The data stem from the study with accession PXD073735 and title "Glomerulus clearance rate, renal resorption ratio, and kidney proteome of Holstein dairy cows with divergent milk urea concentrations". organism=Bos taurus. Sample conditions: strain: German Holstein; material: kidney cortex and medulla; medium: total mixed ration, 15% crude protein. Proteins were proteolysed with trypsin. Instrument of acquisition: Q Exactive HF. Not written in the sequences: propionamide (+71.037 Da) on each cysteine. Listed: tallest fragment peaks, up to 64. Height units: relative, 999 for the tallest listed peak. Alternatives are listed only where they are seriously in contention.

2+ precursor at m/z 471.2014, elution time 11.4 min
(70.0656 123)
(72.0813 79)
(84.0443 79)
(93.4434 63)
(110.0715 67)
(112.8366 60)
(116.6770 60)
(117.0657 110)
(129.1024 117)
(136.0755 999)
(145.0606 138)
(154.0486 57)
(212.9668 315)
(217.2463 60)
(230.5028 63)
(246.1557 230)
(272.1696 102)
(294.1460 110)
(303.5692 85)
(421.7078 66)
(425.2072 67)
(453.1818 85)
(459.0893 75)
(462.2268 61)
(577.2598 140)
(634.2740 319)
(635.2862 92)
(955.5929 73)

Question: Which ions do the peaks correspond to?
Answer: [(246.1557, "y2 +AR"), (462.2268, "y4 +TD"), (577.2598, "y5 +D"), (634.2740, "y6 +G"), (145.0606, "b2 +SG"), (117.0657, "a2"), (136.0755, "imm(Y)")]

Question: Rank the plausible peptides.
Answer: SGYGDTDAR (prob. 99%)

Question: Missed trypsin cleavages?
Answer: Count: 0.

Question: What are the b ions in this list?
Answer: b2.

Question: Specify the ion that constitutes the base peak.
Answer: The annotation at m/z 136.0755 is imm(Y), which stands for the immonium ion of tyrosine.